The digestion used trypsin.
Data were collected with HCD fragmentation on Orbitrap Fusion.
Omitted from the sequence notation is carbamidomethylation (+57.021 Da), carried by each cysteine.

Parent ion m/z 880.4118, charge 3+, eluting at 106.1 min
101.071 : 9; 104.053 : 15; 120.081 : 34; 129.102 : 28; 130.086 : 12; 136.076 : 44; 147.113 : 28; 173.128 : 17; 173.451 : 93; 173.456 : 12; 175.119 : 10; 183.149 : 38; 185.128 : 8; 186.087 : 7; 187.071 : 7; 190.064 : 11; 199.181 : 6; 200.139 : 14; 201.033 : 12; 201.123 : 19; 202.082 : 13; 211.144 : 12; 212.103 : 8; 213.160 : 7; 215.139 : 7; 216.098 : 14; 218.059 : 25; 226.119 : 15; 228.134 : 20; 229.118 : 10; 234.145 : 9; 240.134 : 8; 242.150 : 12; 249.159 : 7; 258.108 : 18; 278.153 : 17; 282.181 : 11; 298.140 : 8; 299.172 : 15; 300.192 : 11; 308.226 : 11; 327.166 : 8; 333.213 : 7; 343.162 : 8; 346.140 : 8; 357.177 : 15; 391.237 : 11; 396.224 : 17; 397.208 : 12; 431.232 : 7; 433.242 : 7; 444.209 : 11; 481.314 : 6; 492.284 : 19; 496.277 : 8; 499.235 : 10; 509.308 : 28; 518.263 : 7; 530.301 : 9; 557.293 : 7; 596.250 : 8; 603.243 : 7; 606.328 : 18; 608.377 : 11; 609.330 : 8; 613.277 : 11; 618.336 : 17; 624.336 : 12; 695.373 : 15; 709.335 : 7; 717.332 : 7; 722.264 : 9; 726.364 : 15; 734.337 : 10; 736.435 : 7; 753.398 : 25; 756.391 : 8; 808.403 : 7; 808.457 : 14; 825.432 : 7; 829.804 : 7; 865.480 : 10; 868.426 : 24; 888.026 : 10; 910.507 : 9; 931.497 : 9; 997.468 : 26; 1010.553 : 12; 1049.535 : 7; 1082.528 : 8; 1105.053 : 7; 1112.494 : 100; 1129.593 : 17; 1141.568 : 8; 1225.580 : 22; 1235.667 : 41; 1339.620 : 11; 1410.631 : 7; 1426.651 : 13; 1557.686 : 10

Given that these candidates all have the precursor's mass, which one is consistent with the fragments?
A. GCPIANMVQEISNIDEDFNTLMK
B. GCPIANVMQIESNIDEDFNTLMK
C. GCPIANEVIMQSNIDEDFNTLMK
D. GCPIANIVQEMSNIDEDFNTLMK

Answer: D
Matched b and y fragment ions: 15 for A, 15 for B, 15 for C and 19 for D.

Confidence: 99%
Labelled peaks:
147.113 → y1
278.153 → y2
391.237 → y3
492.284 → y4
606.328 → y5
753.398 → y6
868.426 → y7
997.468 → y8
1112.494 → y9
1225.580 → y10
1339.620 → y11
1426.651 → y12
1557.686 → y13
218.059 → b2
499.235 → b5
613.277 → b6
726.364 → b7
825.432 → b8
1082.528 → b10
129.102 → y1-H2O
130.086 → y1-NH3
596.250 → b6-NH3
709.335 → b7-NH3
808.403 → b8-NH3
190.064 → a2
282.181 → int PIA
299.172 → int IAN
343.162 → int NID
357.177 → int VQE
396.224 → int PIAN
509.308 → int PIANI
608.377 → int PIANIV
101.071 → immonium Q
104.053 → immonium M
120.081 → immonium F